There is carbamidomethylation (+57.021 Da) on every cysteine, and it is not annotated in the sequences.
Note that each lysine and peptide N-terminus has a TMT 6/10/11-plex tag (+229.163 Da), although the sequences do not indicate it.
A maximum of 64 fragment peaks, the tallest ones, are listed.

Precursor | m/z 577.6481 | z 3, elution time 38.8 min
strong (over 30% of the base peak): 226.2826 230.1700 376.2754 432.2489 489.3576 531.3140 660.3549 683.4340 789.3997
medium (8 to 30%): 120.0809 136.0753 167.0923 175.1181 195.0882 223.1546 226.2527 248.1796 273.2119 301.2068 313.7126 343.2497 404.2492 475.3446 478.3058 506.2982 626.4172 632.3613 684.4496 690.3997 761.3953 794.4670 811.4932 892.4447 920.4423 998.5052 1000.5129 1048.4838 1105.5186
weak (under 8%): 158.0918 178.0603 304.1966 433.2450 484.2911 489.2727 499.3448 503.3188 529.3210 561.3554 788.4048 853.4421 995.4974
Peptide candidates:
#1 AMVEEMQGHLK | confident, 99%
Modified residues: only the fixed ones | Monoisotopic mass: 1729.9261 Da | Error: -2.1 ppm | Share of listed intensity explained: 68% | Backbone bonds with an ion: 10 of 10 | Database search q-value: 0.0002 | Source protein: Transducin beta-like protein 2 (TBL2, Q9Y4P3) | Position in protein: 407-417 | Protein's organism: Homo sapiens | Observed mass: 1729.922 Da
Marked peaks: [(167.0923, "int(GH-CO)"), (195.0882, "int(GH)"), (230.1700, "intact tag"), (273.2119, "a1+"), (301.2068, "b1+"), (313.7126, "y3++"), (376.2754, "y1+"), (404.2492, "a2+"), (432.2489, "b2+"), (489.3576, "y2+"), (503.3188, "a3+"), (531.3140, "b3+"), (626.4172, "y3+"), (632.3613, "a4+"), (660.3549, "b4+"), (683.4340, "y4+"), (789.3997, "b5+"), (794.4670, "y5-NH3+"), (811.4932, "y5+"), (892.4447, "a6+"), (920.4423, "b6+"), (1105.5186, "b8+")]

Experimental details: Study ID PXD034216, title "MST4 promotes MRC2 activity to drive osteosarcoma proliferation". The sample is from Homo sapiens. The sample: strain: SaOS-2; material: osteosarcoma cells; tmt mix: MST4 overexpression and empty vector control, three replicates each. The proteins were cleaved with trypsin. Precursors were fragmented using HCD; instrument: Orbitrap Fusion.